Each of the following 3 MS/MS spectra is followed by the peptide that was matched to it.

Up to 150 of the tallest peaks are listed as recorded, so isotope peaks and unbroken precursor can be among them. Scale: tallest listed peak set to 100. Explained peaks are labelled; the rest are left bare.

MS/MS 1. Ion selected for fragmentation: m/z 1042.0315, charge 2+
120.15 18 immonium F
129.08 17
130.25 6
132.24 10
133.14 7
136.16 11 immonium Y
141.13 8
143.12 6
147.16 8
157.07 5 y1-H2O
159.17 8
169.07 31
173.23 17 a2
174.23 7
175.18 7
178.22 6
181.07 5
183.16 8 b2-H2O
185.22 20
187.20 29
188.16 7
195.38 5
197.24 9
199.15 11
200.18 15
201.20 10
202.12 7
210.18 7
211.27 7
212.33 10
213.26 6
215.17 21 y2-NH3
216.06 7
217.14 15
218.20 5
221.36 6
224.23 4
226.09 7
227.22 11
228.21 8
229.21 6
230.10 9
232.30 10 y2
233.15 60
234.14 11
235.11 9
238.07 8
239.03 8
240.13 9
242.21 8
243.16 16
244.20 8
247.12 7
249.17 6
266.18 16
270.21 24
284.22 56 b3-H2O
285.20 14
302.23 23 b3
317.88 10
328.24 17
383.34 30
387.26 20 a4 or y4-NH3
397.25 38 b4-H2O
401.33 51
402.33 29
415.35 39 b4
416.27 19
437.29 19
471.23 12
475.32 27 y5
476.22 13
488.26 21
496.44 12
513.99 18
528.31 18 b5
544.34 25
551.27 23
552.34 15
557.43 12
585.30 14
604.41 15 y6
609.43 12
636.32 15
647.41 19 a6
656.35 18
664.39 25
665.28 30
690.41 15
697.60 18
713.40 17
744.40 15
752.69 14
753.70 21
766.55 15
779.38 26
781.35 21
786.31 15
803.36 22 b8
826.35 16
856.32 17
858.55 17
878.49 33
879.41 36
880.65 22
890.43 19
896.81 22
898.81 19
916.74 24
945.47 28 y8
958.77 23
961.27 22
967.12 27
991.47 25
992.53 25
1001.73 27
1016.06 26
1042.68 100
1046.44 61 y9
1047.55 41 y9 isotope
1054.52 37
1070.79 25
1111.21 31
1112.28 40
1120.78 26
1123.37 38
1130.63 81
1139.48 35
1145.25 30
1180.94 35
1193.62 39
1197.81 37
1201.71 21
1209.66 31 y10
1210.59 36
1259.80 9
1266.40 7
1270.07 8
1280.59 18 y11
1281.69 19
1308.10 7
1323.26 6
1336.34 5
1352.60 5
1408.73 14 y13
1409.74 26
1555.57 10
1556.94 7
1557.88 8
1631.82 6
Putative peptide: ISTILFGAAYTC[+125.0477]LEAATGR (fairly high, 90%)

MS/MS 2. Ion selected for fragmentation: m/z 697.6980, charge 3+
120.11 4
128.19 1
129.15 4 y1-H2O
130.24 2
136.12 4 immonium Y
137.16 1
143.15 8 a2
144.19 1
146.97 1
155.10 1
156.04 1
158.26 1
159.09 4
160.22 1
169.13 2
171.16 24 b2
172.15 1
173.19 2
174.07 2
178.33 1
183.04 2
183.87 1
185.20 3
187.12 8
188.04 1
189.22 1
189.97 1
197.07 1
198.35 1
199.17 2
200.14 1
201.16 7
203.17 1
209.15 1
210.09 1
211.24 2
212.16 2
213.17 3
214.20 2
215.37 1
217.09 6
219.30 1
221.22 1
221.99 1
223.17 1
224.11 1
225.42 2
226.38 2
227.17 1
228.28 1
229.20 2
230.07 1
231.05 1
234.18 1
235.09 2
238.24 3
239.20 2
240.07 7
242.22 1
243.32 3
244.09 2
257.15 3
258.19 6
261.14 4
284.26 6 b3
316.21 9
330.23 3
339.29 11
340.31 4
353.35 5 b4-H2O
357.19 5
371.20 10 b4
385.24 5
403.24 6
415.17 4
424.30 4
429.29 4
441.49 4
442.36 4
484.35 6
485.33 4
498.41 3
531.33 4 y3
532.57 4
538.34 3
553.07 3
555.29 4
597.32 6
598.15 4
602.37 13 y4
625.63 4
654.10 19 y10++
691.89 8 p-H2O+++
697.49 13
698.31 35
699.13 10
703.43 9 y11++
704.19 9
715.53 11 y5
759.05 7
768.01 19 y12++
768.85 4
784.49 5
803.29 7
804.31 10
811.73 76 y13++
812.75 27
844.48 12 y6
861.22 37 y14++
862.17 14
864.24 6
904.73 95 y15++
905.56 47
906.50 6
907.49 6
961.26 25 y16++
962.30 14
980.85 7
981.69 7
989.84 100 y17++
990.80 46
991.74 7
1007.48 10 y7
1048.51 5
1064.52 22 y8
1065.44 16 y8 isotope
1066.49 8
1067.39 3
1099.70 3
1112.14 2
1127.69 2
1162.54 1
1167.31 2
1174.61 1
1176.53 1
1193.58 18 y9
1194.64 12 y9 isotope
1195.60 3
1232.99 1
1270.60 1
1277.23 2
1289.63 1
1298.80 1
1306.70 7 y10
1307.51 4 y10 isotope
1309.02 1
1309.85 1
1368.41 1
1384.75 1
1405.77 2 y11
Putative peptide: IGLSVSEVIEGYEIAC[+125.0477]RK (fairly high, 90%)

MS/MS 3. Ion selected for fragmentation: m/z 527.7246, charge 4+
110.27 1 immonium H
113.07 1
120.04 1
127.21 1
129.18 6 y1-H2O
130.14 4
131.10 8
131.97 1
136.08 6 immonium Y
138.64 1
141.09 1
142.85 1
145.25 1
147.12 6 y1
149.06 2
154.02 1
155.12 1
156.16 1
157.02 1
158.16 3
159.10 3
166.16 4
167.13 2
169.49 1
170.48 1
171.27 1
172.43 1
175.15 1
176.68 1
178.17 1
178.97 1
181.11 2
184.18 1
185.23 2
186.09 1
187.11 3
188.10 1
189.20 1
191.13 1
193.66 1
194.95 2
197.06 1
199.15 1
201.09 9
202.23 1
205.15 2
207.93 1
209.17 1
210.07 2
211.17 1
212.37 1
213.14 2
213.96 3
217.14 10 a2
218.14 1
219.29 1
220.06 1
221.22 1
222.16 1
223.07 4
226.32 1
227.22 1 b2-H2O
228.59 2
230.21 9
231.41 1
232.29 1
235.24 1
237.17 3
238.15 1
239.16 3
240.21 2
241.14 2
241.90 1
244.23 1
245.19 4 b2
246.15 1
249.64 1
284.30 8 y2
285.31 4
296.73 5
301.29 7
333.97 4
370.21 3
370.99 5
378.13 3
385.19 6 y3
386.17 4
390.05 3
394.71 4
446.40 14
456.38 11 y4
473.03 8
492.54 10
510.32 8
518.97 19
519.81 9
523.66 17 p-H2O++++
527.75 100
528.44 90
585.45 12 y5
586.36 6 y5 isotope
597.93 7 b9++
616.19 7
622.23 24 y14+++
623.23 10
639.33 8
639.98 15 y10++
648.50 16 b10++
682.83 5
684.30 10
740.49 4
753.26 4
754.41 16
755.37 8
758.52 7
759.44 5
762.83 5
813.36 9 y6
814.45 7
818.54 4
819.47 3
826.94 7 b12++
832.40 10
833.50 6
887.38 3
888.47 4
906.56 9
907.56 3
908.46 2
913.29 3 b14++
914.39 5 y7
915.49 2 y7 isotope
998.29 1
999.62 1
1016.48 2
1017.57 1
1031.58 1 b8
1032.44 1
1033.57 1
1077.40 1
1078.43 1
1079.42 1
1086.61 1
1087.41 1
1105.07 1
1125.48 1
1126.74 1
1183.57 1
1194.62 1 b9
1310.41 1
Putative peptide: DEYERHNSYTC[+125.0477]EATHK (fairly high, 90%)

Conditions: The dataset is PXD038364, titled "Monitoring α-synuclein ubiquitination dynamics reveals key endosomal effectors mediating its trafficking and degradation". Species sampled: Homo sapiens. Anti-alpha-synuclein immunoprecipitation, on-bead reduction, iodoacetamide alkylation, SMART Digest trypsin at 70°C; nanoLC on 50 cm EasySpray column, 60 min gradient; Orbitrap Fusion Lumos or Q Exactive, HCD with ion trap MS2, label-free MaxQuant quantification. The sample: method: HCD, ion trap MS2, MaxQuant peak list partition of pooled runs; content: spectra pooled from all runs. The proteins had been digested by trypsin. Low-resolution MS/MS; allow 0.5 m/z on fragment masses.